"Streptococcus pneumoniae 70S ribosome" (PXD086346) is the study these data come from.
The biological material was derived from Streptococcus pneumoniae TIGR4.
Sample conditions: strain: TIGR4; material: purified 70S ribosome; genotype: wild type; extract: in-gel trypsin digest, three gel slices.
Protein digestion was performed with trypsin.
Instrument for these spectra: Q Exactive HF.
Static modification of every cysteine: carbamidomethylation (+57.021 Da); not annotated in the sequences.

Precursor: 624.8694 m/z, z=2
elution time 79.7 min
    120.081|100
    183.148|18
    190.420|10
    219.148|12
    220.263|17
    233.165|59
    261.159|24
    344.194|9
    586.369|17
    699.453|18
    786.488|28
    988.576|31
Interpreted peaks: [(120.08, "imm F"), (233.17, "a2"), (261.16, "b2"), (344.19, "b3-H2O"), (586.37, "y5"), (699.45, "y6"), (786.49, "y7"), (988.58, "y9")]
Best hit: FLTTSLLNLAR (0.90)
Error: +0.4 ppm | Share of listed intensity explained: 83% | Backbone bonds with an ion: 4 of 10 | Taxon: Streptococcus pneumoniae | Precursor neutral mass: 1247.724 Da